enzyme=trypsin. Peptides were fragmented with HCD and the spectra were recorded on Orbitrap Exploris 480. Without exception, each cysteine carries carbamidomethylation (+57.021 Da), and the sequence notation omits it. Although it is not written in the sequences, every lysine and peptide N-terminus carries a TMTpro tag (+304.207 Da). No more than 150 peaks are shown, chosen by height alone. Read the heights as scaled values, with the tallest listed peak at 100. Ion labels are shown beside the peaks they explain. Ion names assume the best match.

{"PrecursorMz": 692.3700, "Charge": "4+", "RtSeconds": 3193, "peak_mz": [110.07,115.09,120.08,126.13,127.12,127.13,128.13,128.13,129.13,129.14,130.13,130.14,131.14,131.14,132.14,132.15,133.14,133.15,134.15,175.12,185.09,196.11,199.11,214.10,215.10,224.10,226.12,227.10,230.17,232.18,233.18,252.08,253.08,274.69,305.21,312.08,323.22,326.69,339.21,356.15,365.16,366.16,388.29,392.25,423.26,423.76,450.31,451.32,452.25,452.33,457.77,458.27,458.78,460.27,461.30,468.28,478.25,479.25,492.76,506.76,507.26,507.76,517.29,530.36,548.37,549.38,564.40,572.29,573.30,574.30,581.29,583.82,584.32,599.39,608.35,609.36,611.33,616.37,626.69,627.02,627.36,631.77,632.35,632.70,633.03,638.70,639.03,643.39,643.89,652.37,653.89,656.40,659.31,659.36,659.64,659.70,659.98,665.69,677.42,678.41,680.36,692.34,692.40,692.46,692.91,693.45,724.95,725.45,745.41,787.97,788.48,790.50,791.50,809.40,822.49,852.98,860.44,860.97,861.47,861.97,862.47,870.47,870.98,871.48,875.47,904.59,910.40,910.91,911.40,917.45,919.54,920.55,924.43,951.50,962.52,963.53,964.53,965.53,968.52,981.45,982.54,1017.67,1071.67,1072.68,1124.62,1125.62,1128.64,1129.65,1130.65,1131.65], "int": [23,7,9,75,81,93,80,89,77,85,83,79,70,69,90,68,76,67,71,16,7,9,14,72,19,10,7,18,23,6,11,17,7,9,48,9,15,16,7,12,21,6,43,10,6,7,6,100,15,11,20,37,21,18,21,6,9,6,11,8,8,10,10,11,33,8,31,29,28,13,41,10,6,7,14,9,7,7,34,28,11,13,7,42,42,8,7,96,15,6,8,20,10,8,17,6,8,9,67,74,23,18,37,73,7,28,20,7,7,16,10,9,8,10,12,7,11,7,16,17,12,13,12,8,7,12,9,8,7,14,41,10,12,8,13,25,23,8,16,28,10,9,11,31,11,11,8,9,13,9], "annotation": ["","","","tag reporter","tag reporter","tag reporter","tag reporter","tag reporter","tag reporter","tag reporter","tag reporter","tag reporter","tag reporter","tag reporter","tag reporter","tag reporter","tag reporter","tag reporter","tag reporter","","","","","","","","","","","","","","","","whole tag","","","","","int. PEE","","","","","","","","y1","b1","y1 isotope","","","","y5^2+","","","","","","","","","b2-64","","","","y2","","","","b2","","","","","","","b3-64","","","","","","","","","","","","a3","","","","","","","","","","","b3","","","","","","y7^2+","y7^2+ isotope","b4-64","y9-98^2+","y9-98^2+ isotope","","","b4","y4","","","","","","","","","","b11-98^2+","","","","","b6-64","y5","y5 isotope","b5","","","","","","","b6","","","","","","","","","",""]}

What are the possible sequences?
M[+15.9949]EVEDGLGS[+79.9663]PKPEEIK
Conf.: 99%
Competing matches: none close